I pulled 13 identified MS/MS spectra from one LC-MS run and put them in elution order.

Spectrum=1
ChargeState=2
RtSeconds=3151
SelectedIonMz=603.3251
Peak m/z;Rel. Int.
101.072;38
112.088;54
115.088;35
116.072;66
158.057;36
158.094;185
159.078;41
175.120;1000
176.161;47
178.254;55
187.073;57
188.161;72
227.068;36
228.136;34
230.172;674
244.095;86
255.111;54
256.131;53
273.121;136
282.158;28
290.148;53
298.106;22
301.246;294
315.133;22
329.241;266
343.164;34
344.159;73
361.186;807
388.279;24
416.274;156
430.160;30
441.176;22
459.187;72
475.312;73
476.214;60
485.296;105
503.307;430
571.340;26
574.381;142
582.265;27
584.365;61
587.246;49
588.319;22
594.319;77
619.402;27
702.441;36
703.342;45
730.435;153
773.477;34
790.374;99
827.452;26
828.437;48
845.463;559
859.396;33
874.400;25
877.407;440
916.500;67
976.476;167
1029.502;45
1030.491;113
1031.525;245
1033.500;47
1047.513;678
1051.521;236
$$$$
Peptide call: [+229.1629]-VSSVQDADR
Conf.: 99%
Monoisotopic mass: 1204.6251 Da
Intensity explained: 76%
Protein match: ABC transporter related (Dhaf_2245, B8FSR5)
Assigned peaks: 101.072 -> Imm-Q, 112.088 -> Imm-R-NH3, 158.094 -> y1-NH3, 159.078 -> int DA-CO, 175.120 -> y1, 187.073 -> int DA, 228.136 -> int VQ, 230.172 -> tag ion, 244.095 -> int QD, 273.121 -> y2-NH3, 290.148 -> y2, 301.246 -> a1, 315.133 -> int QDA, 329.241 -> b1, 343.164 -> int VQD, 344.159 -> y3-NH3, 361.186 -> y3, 388.279 -> a2, 416.274 -> b2, 430.160 -> int QDAD, 459.187 -> y4-NH3, 475.312 -> a3, 476.214 -> y4, 485.296 -> b3-H2O, 503.307 -> b3, 584.365 -> b4-H2O, 587.246 -> y5-NH3, 594.319 -> parent-H2O++, 702.441 -> a5, 703.342 -> y6, 730.435 -> b5, 790.374 -> y7, 827.452 -> b6-H2O, 828.437 -> b6-NH3, 845.463 -> b6, 859.396 -> y8-H2O, 877.407 -> y8, 916.500 -> b7, 1031.525 -> b8

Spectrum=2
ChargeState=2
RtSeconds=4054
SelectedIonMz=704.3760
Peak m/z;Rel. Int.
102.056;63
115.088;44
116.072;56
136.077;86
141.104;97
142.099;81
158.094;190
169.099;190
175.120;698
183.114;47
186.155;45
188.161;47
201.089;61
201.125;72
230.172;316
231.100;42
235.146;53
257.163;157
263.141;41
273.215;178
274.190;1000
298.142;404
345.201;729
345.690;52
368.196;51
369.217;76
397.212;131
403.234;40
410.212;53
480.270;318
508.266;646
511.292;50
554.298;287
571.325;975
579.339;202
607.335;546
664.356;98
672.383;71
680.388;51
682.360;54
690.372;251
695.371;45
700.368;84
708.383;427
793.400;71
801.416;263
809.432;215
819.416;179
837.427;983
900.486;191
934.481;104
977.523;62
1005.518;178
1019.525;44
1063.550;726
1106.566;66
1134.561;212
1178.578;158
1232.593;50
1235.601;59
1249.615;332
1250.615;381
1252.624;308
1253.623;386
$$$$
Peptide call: [+229.1629]-DYVTEPAEVR
Conf.: 99%
Monoisotopic mass: 1406.7244 Da
Intensity explained: 81%
Protein match: NADH-quinone oxidoreductase subunit C (nuoC, B8FRK5)
Assigned peaks: 102.056 -> Imm-E, 136.077 -> Imm-Y, 141.104 -> int PA-CO, 158.094 -> y1-NH3, 169.099 -> int PA, 175.120 -> y1, 183.114 -> int VT-H2O, 201.089 -> int AE, 201.125 -> int VT, 230.172 -> tag ion, 231.100 -> int TE, 235.146 -> int YV-CO, 257.163 -> y2-NH3, 263.141 -> int YV, 274.190 -> y2, 298.142 -> int EPA, 345.201 -> b1, 397.212 -> int PAEV, 403.234 -> y3, 480.270 -> a2, 508.266 -> b2, 554.298 -> y5-NH3, 571.325 -> y5, 579.339 -> a3, 607.335 -> b3, 680.388 -> a4, 682.360 -> y6-H2O, 690.372 -> b4-H2O, 695.371 -> parent-H2O++, 700.368 -> y6, 708.383 -> b4, 801.416 -> y7, 809.432 -> a5, 819.416 -> b5-H2O, 837.427 -> b5, 900.486 -> y8, 934.481 -> b6, 977.523 -> a7, 1005.518 -> b7, 1063.550 -> y9, 1106.566 -> a8, 1134.561 -> b8

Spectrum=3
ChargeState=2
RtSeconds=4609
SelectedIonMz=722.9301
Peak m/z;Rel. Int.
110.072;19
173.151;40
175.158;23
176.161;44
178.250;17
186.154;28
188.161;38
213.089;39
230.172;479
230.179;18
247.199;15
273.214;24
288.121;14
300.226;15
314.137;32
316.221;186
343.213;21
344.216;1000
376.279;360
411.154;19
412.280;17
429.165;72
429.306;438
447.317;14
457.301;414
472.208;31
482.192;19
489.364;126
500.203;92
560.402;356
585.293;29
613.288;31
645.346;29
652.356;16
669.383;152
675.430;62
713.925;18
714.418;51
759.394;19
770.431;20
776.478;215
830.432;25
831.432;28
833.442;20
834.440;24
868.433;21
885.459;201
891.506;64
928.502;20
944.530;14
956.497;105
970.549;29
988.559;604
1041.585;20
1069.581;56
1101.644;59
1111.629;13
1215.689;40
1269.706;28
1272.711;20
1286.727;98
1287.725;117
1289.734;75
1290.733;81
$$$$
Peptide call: [+229.1629]-NIPDTDAIK[+229.1629]
Conf.: 99%
Monoisotopic mass: 1443.8339 Da
Intensity explained: 83%
Protein match: FAD-dependent pyridine nucleotide-disulphide oxidoreductase (Dhaf_1505, B8FP32)
Assigned peaks: 213.089 -> int PD, 230.172 -> tag ion, 288.121 -> int TDA, 314.137 -> int PDT, 316.221 -> a1, 344.216 -> b1, 376.279 -> y1, 429.165 -> int PDTD, 429.306 -> a2, 457.301 -> b2, 489.364 -> y2, 500.203 -> int PDTDA, 560.402 -> y3, 613.288 -> int PDTDAI, 652.356 -> b4-NH3, 669.383 -> b4, 675.430 -> y4, 713.925 -> parent-H2O++, 714.418 -> parent-NH3++, 770.431 -> b5, 776.478 -> y5, 868.433 -> b6-NH3, 885.459 -> b6, 891.506 -> y6, 928.502 -> a7, 956.497 -> b7, 970.549 -> y7-H2O, 988.559 -> y7, 1041.585 -> a8, 1069.581 -> b8, 1101.644 -> y8

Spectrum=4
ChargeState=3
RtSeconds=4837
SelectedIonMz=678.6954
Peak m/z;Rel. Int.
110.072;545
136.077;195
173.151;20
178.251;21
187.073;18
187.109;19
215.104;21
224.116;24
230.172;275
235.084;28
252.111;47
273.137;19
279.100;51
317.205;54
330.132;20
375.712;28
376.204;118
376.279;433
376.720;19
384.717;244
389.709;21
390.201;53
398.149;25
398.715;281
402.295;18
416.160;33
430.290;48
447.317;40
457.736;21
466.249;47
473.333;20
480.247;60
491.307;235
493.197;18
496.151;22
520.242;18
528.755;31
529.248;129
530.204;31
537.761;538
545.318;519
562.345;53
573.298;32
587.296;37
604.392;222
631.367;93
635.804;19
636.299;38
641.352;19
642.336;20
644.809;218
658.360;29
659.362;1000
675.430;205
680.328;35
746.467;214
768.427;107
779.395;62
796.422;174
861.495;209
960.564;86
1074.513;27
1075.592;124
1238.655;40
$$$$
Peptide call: [+229.1629]-SLDNHYDVDAALDK[+229.1629]
Conf.: 99%
Monoisotopic mass: 2033.0471 Da
Intensity explained: 90%
Protein match: Iron-sulfur cluster binding protein (Dhaf_3260, B8G1M6)
Assigned peaks: 110.072 -> Imm-H, 136.077 -> Imm-Y, 187.073 -> int DA, 187.109 -> int DV-CO, 215.104 -> int DV, 224.116 -> int NH-CO, 230.172 -> tag ion, 252.111 -> int NH, 279.100 -> int YD, 317.205 -> b1, 330.132 -> int DVD, 376.279 -> y1, 389.709 -> b5-H2O++, 390.201 -> b5-NH3++, 398.715 -> b5++, 402.295 -> a2, 416.160 -> int HYD, 430.290 -> b2, 480.247 -> b6++, 491.307 -> y2, 493.197 -> int YDVD, 528.755 -> b7-H2O++, 529.248 -> b7-NH3++, 530.204 -> int DNHY, 537.761 -> b7++, 545.318 -> b3, 573.298 -> y13+++, 587.296 -> b8++, 604.392 -> y3, 631.367 -> a4, 635.804 -> b9-H2O++, 636.299 -> b9-NH3++, 641.352 -> b4-H2O, 642.336 -> b4-NH3, 644.809 -> b9++, 659.362 -> b4, 675.430 -> y4, 680.328 -> b10++, 746.467 -> y5, 768.427 -> a5, 779.395 -> b5-NH3, 796.422 -> b5, 861.495 -> y6, 960.564 -> y7, 1074.513 -> b7, 1075.592 -> y8, 1238.655 -> y9

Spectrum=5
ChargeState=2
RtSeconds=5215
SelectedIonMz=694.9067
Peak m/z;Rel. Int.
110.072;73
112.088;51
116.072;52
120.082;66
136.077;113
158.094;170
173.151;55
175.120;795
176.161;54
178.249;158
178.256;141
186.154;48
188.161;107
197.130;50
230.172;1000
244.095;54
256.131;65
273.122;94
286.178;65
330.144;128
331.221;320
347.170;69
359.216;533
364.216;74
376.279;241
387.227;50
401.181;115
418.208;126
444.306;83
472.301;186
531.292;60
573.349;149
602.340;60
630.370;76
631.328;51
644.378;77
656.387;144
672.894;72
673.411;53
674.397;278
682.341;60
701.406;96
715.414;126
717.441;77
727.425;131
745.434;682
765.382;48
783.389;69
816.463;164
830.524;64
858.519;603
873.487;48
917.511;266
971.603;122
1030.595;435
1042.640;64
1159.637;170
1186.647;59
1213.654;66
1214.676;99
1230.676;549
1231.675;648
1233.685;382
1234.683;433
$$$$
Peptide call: [+229.1629]-ELTTALIAGDR
Conf.: 99%
Monoisotopic mass: 1387.7874 Da
Intensity explained: 63%
Protein match: CRISPR-associated helicase Cas3 (Dhaf_3933, B8FSG0)
Assigned peaks: 112.088 -> Imm-R-NH3, 158.094 -> y1-NH3, 175.120 -> y1, 230.172 -> tag ion, 244.095 -> int AGD, 273.122 -> y2-NH3, 286.178 -> int TAL, 330.144 -> y3-NH3, 331.221 -> a1, 347.170 -> y3, 359.216 -> b1, 387.227 -> int LTTA, 401.181 -> y4-NH3, 418.208 -> y4, 444.306 -> a2, 472.301 -> b2, 531.292 -> y5, 573.349 -> b3, 644.378 -> y6, 656.387 -> b4-H2O, 674.397 -> b4, 715.414 -> y7, 717.441 -> a5, 727.425 -> b5-H2O, 745.434 -> b5, 816.463 -> y8, 830.524 -> a6, 858.519 -> b6, 917.511 -> y9, 971.603 -> b7, 1030.595 -> y10, 1042.640 -> b8

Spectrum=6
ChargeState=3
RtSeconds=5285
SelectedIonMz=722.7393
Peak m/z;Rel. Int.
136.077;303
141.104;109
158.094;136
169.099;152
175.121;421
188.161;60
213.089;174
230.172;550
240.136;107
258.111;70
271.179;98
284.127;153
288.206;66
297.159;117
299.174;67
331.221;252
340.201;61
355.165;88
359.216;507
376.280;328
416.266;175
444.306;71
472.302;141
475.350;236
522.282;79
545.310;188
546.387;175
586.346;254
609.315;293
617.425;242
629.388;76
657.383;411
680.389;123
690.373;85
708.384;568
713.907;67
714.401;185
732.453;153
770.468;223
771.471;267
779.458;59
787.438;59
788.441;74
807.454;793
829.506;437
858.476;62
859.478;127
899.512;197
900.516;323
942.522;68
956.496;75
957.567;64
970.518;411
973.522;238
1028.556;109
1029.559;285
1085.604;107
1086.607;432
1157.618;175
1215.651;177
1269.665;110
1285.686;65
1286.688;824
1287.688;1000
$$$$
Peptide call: [+229.1629]-EYSVVYPAAGAPDAAVK[+229.1629]
Conf.: 99%
Monoisotopic mass: 2165.1774 Da
Intensity explained: 44%
Protein match: YbaK/prolyl-tRNA synthetase associated region (Dhaf_4290, B8FUM5)
Assigned peaks: 136.077 -> Imm-Y, 230.172 -> tag ion, 240.136 -> int PAA, 258.111 -> int DAA, 284.127 -> int APD, 297.159 -> int PAAG, 331.221 -> a1, 355.165 -> int APDA, 359.216 -> b1, 376.280 -> y1, 475.350 -> y2, 522.282 -> b2, 546.387 -> y3, 609.315 -> b3, 617.425 -> y4, 680.389 -> y12++, 690.373 -> b4-H2O, 708.384 -> b4, 732.453 -> y5, 779.458 -> y14++, 807.454 -> b5, 829.506 -> y6, 942.522 -> a6, 957.567 -> y8, 970.518 -> b6
Apparently also in the isolation window: [+229.1629]-ELNALEEQLR (2+, m/z 722.41): 175.121 -> y1, 288.206 -> y2, 416.266 -> y3, 472.302 -> b2, 545.310 -> y4, 586.346 -> b3, 657.383 -> b4, 770.468 -> b5, 787.438 -> y6, 858.476 -> y7, 899.512 -> b6, 1028.556 -> b7, 1085.604 -> y9

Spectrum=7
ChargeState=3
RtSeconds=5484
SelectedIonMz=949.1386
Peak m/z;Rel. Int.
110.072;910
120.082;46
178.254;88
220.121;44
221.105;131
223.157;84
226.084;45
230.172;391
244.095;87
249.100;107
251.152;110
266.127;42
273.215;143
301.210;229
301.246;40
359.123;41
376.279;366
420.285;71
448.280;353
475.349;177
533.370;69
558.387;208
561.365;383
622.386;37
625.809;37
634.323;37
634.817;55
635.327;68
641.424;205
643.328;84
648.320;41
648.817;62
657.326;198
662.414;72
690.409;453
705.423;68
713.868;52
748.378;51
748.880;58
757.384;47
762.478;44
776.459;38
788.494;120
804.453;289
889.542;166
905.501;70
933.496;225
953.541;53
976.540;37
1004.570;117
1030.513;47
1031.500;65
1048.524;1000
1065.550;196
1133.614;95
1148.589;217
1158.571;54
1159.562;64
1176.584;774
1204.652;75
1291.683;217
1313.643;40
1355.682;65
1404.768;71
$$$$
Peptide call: [+229.1629]-AFLENEDQHLSAEDTFM[+15.9949]M[+15.9949]VK[+229.1629]
Conf.: 99%
Monoisotopic mass: 2844.3716 Da
Intensity explained: 80%
Protein match: Ferric uptake regulator, Fur family (Dhaf_2982, B8FYT2)
Assigned peaks: 110.072 -> Imm-H, 120.082 -> Imm-F, 223.157 -> int HL-CO, 226.084 -> int EN-H2O, 230.172 -> tag ion, 244.095 -> int EN, 251.152 -> int HL, 266.127 -> int QH, 273.215 -> a1, 301.210 -> b1, 359.123 -> int NED, 376.279 -> y1, 420.285 -> a2, 448.280 -> b2, 475.349 -> y2, 533.370 -> a3, 558.387 -> y3-CH4SO, 561.365 -> b3, 622.386 -> y3, 648.320 -> b9-H2O++, 648.817 -> b9-NH3++, 657.326 -> b9++, 662.414 -> a4, 690.409 -> b4, 705.423 -> y4-CH4SO, 713.868 -> b10++, 748.378 -> b11-H2O++, 748.880 -> b11-H2O++ isotope, 757.384 -> b11++, 776.459 -> a5, 804.453 -> b5, 905.501 -> a6, 933.496 -> b6, 953.541 -> y6-CH4SO, 1030.513 -> b7-H2O, 1031.500 -> b7-NH3, 1048.524 -> b7, 1148.589 -> a8, 1158.571 -> b8-H2O, 1159.562 -> b8-NH3, 1176.584 -> b8, 1313.643 -> b9, 1355.682 -> y10-CH4SO

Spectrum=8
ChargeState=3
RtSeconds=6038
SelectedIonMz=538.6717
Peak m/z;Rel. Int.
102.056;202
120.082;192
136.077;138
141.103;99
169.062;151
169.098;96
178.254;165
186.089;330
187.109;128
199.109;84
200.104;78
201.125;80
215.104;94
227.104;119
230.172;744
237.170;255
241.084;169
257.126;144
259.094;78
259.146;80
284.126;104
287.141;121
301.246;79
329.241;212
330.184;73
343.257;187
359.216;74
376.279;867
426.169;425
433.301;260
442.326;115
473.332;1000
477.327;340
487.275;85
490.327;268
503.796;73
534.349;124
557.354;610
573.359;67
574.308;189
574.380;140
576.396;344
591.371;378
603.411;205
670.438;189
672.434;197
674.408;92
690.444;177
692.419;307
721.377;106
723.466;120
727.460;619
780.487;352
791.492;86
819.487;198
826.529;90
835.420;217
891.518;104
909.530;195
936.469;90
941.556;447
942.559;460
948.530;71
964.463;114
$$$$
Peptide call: [+229.1629]-VIDLGVDVTPK[+229.1629]
Conf.: 99%
Monoisotopic mass: 1612.9806 Da
Intensity explained: 42%
Protein match: Cobalamin B12-binding domain protein (Dhaf_4321, B8FUQ6)
Assigned peaks: 230.172 -> tag ion, 237.170 -> y2++, 301.246 -> a1, 329.241 -> b1, 376.279 -> y1, 442.326 -> b2, 473.332 -> y2, 557.354 -> b3, 574.380 -> y3, 670.438 -> b4, 727.460 -> b5, 826.529 -> b6, 941.556 -> b7, 942.559 -> b7 isotope

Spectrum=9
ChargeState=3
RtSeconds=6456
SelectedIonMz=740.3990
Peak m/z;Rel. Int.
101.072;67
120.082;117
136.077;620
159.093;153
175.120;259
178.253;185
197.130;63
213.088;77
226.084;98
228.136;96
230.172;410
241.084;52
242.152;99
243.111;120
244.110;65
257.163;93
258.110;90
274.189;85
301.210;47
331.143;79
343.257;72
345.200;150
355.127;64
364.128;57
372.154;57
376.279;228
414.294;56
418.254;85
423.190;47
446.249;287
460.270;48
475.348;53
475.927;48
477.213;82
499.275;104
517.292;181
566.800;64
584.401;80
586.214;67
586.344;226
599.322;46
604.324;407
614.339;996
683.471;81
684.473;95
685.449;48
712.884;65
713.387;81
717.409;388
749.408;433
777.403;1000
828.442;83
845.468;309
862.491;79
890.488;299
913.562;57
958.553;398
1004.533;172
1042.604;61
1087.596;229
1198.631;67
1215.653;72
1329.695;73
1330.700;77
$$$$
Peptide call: [+229.1629]-DTPAYLNQELQISGWVR
Conf.: 99%
Monoisotopic mass: 2218.1585 Da
Intensity explained: 81%
Protein match: Asparagine--tRNA ligase (asnS, Q24MK1)
Assigned peaks: 101.072 -> Imm-Q, 136.077 -> Imm-Y, 159.093 -> Imm-W, 175.120 -> y1, 228.136 -> int LN, 230.172 -> tag ion, 242.152 -> int LQ, 243.111 -> int NQ, 244.110 -> int GW, 257.163 -> y2-NH3, 258.110 -> int QE, 274.189 -> y2, 331.143 -> int SGW, 345.200 -> b1, 372.154 -> int NQE, 418.254 -> a2, 446.249 -> b2, 460.270 -> y3, 517.292 -> y4, 586.344 -> a4, 599.322 -> y10-H2O++, 604.324 -> y5, 614.339 -> b4, 712.884 -> y12-H2O++, 713.387 -> y12-NH3++, 717.409 -> y6, 749.408 -> a5, 777.403 -> b5, 828.442 -> y7-NH3, 845.468 -> y7, 862.491 -> a6, 890.488 -> b6, 958.553 -> y8, 1004.533 -> b7, 1087.596 -> y9, 1198.631 -> y10-NH3, 1215.653 -> y10, 1329.695 -> y11, 1330.700 -> y11 isotope

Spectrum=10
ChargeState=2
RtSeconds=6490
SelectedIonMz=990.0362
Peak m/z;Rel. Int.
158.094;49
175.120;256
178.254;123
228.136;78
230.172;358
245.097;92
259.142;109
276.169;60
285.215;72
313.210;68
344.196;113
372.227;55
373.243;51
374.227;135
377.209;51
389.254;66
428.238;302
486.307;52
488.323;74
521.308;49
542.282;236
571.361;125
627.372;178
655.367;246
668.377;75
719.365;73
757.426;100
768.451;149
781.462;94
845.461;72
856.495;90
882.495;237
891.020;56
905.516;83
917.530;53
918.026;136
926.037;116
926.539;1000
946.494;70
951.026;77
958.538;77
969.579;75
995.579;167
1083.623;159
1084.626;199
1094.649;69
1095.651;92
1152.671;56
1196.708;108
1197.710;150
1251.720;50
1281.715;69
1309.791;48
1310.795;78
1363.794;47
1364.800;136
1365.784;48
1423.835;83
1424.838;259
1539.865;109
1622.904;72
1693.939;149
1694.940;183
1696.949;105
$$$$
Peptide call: [+229.1629]-M[+15.9949]DNLINLVGEM[+15.9949]VITR
Conf.: 90%
Monoisotopic mass: 1978.0430 Da
Intensity explained: 48%
Protein match: Chemotaxis protein CheA (Dhaf_4155, B8FTS1)
Assigned peaks: 158.094 -> y1-NH3, 175.120 -> y1, 230.172 -> tag ion, 259.142 -> y2-NH3, 276.169 -> y2, 372.227 -> y3-NH3, 377.209 -> b1, 389.254 -> y3, 428.238 -> b2-CH4SO, 488.323 -> y4, 542.282 -> b3-CH4SO, 571.361 -> y5-CH4SO, 655.367 -> b4-CH4SO, 719.365 -> b4, 757.426 -> y7-CH4SO, 768.451 -> b5-CH4SO, 856.495 -> y8-CH4SO, 882.495 -> b6-CH4SO, 946.494 -> b6, 969.579 -> y9-CH4SO, 995.579 -> b7-CH4SO, 1083.623 -> y10-CH4SO, 1084.626 -> y10-CH4SO isotope, 1094.649 -> b8-CH4SO, 1095.651 -> b8-CH4SO isotope, 1196.708 -> y11-CH4SO, 1197.710 -> y11-CH4SO isotope, 1309.791 -> y12-CH4SO, 1423.835 -> y13-CH4SO

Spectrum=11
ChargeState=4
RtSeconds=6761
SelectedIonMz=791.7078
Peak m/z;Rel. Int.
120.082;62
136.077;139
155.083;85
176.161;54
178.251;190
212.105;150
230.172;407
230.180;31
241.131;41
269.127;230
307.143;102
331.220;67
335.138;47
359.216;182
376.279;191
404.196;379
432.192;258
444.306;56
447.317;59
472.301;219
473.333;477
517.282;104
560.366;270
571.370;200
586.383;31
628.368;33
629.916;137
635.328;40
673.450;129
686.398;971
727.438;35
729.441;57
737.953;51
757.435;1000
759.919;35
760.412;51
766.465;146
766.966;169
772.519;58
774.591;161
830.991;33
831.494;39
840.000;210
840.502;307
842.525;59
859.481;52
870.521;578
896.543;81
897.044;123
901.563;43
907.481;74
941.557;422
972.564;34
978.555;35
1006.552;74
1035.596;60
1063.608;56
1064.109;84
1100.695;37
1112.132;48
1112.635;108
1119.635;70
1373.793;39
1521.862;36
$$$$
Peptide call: [+229.1629]-ELVDALAPGGGYIFGTDK[+229.1629]EVISPK[+229.1629]
Conf.: 99%
Monoisotopic mass: 3162.7785 Da
Intensity explained: 81%
Protein match: Uroporphyrinogen decarboxylase (URO-D) domain-containing protein (Dhaf_0721, B8FVZ9)
Assigned peaks: 120.082 -> Imm-F, 136.077 -> Imm-Y, 155.083 -> int PG, 212.105 -> int PGG, 230.172 -> tag ion, 269.127 -> int PGGG, 331.220 -> a1, 335.138 -> int GGGY, 359.216 -> b1, 376.279 -> y1, 432.192 -> int PGGGY, 444.306 -> a2, 472.301 -> b2, 473.333 -> y2, 560.366 -> y3, 571.370 -> b3, 586.383 -> int K[+229.1629]EV, 629.916 -> y7++, 673.450 -> y4, 686.398 -> b4, 729.441 -> y9-NH3++, 737.953 -> y9++, 757.435 -> b5, 766.465 -> y10++, 766.966 -> y10++ isotope, 772.519 -> y5, 830.991 -> y11-H2O++, 831.494 -> y11-NH3++, 840.000 -> y11++, 840.502 -> y11++ isotope, 842.525 -> a6, 870.521 -> b6, 896.543 -> y12++, 897.044 -> y12++ isotope, 901.563 -> y6, 941.557 -> b7, 1063.608 -> y16++, 1064.109 -> y16++ isotope, 1112.132 -> y17++, 1112.635 -> y17++ isotope

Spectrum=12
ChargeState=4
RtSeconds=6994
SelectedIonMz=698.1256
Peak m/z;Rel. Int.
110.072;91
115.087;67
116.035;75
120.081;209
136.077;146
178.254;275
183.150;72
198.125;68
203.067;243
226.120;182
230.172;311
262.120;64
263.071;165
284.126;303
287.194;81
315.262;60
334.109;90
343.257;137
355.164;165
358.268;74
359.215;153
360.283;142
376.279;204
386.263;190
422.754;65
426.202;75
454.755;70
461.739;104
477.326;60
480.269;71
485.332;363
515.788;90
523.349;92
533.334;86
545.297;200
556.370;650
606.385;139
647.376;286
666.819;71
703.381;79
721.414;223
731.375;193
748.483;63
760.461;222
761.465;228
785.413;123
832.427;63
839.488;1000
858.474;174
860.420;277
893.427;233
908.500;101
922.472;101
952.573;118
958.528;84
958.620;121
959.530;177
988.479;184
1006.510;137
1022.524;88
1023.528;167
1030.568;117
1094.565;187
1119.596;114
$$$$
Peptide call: [+229.1629]-GVVAPADIPQEAVDYLHDM[+15.9949]FK[+229.1629]
Conf.: 99%
Monoisotopic mass: 2788.4511 Da
Intensity explained: 47%
Protein match: Tricarboxylic transport membrane protein (Dhaf_1971, B8FR96)
Assigned peaks: 110.072 -> Imm-H, 120.081 -> Imm-F, 136.077 -> Imm-Y, 230.172 -> tag ion, 284.126 -> int PAD, 287.194 -> b1, 355.164 -> int PQE, 358.268 -> a2, 376.279 -> y1, 386.263 -> b2, 426.202 -> int PQEA, 461.739 -> y5++, 485.332 -> b3, 523.349 -> y2, 556.370 -> b4, 606.385 -> y3-CH4SO, 721.414 -> y4-CH4SO, 785.413 -> y4, 839.488 -> b7, 858.474 -> y5-CH4SO, 922.472 -> y5, 952.573 -> b8

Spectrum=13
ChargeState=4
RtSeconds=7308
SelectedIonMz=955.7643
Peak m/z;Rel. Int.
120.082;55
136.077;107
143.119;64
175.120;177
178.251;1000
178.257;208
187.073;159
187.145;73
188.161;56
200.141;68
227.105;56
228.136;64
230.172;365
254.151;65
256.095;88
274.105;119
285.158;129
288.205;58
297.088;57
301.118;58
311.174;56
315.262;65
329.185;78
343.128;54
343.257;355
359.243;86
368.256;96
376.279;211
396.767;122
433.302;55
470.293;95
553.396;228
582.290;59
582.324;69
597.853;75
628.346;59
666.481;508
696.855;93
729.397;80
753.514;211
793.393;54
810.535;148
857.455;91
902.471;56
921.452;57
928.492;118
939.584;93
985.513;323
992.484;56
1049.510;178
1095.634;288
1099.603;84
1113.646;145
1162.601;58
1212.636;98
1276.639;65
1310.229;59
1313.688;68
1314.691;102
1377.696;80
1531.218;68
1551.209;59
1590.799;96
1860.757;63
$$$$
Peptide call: [+229.1629]-IPLISGESSVVDAGGLGTIGINYTNLGAQTGEM[+15.9949]ALR
Conf.: 90%
Monoisotopic mass: 3818.9927 Da
Intensity explained: 61%
Protein match: ABC transporter substrate-binding protein (Dhaf_2828, B8FXD3)
Assigned peaks: 136.077 -> Imm-Y, 175.120 -> y1, 228.136 -> int GGL, 230.172 -> tag ion, 256.095 -> int SGE-H2O, 274.105 -> int SGE, 285.158 -> int GIN, 288.205 -> y2, 301.118 -> int DAGG, 311.174 -> int TNL-H2O, 315.262 -> a1, 329.185 -> int TNL, 343.257 -> b1, 359.243 -> y3, 553.396 -> b3, 628.346 -> y6-CH4SO, 666.481 -> b4, 729.397 -> y7-CH4SO, 753.514 -> b5, 793.393 -> y7, 810.535 -> b6, 857.455 -> y8-CH4SO, 921.452 -> y8, 928.492 -> y9-CH4SO, 939.584 -> b7, 985.513 -> y10-CH4SO, 992.484 -> y9, 1049.510 -> y10, 1095.634 -> b9-H2O, 1113.646 -> b9, 1162.601 -> y11, 1212.636 -> y12-CH4SO, 1276.639 -> y12, 1313.688 -> y13-CH4SO, 1314.691 -> y13-CH4SO isotope, 1377.696 -> y13, 1590.799 -> y15-CH4SO

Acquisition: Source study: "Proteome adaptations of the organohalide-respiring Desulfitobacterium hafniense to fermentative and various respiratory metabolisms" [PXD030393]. Taxon: Desulfitobacterium hafniense DCB-2. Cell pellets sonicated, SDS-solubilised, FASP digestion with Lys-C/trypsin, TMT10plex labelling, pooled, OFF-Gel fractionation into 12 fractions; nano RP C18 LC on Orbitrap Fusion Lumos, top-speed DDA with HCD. Conditions of this sample: strain: DCB-2; material: cells; extract: OFF-Gel peptide fraction; fraction: 01. Protein cleavage by trypsin. Mass spectrometer Orbitrap Fusion Lumos, fragmentation HCD.